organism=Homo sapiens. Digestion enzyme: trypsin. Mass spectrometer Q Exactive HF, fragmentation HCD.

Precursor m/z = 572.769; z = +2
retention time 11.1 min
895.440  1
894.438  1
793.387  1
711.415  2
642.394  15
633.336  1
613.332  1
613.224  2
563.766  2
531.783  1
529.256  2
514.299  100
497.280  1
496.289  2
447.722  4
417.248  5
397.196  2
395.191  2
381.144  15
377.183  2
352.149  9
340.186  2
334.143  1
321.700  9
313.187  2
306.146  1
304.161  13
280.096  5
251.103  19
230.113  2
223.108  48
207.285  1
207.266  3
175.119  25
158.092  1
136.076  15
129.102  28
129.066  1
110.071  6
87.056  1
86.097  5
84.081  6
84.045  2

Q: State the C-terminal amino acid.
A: R = arginine.

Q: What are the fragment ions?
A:
- 175.119: y1 +R
- 304.161: y2 +E
- 417.248: y3 +L
- 514.299: y4 +P
- 642.394: y5 +K
- 321.700: y5(2+)
- 793.387: y6 +C[Trioxidation]
- 397.196: y6(2+)
- 894.438: y7 +T
- 447.722: y7(2+)
- 529.256: y8(2+) +Y
- 251.103: b2 +SY
- 352.149: b3 +T
- 158.092: y1-NH3
- 496.289: y4-H2O
- 497.280: y4-NH3
- 313.187: y5-NH3(2+)
- 334.143: b3-H2O
- 613.224: b5-H2O
- 223.108: a2
- 563.766: precursor-H2O(2+)
- 280.096: internal C[Trioxidation]K
- 340.186: internal PLE
- 381.144: internal TC[Trioxidation]K
- 84.045: immonium E-H2O
- 84.081: immonium K-NH3
- 86.097: immonium L/I
- 136.076: immonium Y
- 895.440: y7 13C

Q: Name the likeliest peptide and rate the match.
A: SYTC[Trioxidation]KPLER
ID confidence: 0.90

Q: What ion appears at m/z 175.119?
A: It is y1 at m/z 175.119: the last residue (R), charge 1+.

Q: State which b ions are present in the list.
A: b2 and b3.

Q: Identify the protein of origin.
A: Sideroflexin-4 (SFXN4, Q6P4A7), residues 156 to 164.

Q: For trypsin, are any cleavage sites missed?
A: There are none.